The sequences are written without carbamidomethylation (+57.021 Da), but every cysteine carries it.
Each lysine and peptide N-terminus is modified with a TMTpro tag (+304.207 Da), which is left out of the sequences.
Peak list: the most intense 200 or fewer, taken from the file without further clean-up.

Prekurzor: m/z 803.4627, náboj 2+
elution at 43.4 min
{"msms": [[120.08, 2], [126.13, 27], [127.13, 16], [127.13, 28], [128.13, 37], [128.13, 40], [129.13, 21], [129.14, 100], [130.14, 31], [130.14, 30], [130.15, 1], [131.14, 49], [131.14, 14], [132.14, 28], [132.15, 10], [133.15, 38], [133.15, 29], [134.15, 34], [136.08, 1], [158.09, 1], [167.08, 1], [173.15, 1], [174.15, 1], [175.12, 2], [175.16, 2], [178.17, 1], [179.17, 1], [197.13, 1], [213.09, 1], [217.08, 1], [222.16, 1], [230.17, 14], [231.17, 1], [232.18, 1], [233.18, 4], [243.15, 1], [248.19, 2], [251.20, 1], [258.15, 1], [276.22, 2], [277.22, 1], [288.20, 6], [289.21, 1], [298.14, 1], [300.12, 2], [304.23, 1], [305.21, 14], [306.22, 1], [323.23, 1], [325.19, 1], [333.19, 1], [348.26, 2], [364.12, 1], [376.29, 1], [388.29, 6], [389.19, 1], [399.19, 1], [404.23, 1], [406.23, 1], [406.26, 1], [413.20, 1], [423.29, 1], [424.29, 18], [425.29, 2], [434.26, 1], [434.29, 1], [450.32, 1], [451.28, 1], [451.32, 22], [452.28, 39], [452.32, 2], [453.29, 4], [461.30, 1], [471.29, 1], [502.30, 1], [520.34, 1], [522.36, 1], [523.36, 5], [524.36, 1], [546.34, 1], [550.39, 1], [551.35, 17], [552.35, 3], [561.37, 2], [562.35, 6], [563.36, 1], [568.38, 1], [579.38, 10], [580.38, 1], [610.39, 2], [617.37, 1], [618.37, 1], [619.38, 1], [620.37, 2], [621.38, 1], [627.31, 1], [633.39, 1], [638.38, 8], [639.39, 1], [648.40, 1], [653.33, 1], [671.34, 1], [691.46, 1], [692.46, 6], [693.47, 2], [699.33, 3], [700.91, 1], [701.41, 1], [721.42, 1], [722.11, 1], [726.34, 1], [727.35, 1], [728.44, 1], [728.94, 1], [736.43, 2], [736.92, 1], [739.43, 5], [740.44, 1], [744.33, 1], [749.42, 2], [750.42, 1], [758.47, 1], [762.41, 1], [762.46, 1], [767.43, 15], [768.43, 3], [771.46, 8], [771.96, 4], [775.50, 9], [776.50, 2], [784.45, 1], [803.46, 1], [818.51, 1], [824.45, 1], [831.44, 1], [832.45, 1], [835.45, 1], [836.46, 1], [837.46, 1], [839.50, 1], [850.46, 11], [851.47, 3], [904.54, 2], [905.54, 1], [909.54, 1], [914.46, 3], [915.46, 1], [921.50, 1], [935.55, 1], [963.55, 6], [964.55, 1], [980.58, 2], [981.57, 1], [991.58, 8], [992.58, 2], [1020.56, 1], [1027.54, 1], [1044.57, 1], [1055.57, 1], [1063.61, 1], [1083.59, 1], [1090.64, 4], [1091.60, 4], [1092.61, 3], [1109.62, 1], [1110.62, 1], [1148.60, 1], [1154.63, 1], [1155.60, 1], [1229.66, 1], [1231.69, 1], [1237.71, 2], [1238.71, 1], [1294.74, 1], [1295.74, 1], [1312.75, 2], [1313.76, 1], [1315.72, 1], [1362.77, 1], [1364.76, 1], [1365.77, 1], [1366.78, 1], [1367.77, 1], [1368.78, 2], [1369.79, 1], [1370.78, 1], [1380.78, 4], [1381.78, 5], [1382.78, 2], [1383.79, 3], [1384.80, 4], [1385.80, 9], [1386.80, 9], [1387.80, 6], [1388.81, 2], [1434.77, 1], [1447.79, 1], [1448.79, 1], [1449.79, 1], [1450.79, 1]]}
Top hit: FVSEM[+15.9949]LQK
Chance of being right: 0.99
Runners-up: none
Modifications: oxidation on M5 | Molecular formula: C60[13C]14H122N12[15N]4O20S | Matched intensity: 83% | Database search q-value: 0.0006 | Source protein: Guanine deaminase (Gda, Q9WTT6) | Protein positions: 194-201 | Taxon: Rattus norvegicus | Order not shown by the fragments: none
Fragment ions:
120.08,Imm-F
126.13,reporter
127.13,reporter
127.13,reporter
128.13,reporter
128.13,reporter
129.13,reporter
129.14,reporter
130.14,reporter
130.14,reporter
130.15,reporter
131.14,reporter
131.14,reporter
132.14,reporter
132.15,reporter
133.15,reporter
133.15,reporter
134.15,reporter
217.08,internal SE
305.21,cleaved tag
306.22,cleaved tag isotope
364.12,internal SEM[+15.9949]
389.19,internal M[+15.9949]LQ
424.29,a1+
425.29,a1+ isotope
434.29,y1-NH3+
451.32,y1+
452.28,b1+
452.32,y1+ isotope
453.29,b1+ isotope
523.36,a2+
524.36,a2+ isotope
551.35,b2+
552.35,b2+ isotope
561.37,y2-H2O+
562.35,y2-NH3+
563.36,y2-NH3+ isotope
579.38,y2+
580.38,y2+ isotope
610.39,a3+
620.37,b3-H2O+
621.38,b3-H2O+ isotope
638.38,b3+
639.39,b3+ isotope
692.46,y3+
693.47,y3+ isotope
739.43,a4+
740.44,a4+ isotope
749.42,b4-H2O+
750.42,b4-H2O+ isotope
767.43,b4+
768.43,b4+ isotope
771.46,parent-CH4SO++
771.96,parent-CH4SO++ isotope
775.50,y4-CH4SO+
776.50,y4-CH4SO+ isotope
803.46,parent++
839.50,y4+
850.46,b5-CH4SO+
851.47,b5-CH4SO+ isotope
904.54,y5-CH4SO+
905.54,y5-CH4SO+ isotope
914.46,b5+
915.46,b5+ isotope
963.55,b6-CH4SO+
964.55,b6-CH4SO+ isotope
991.58,y6-CH4SO+
992.58,y6-CH4SO+ isotope
1027.54,b6+
1055.57,y6+
1090.64,y7-CH4SO+
1091.60,b7-CH4SO+
1092.61,b7-CH4SO+ isotope
1154.63,y7+
1155.60,b7+

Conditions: Organism: Rattus norvegicus. Experimental condition: material: whole brain. Digestion was done with trypsin. Instrument: Orbitrap Fusion, HCD.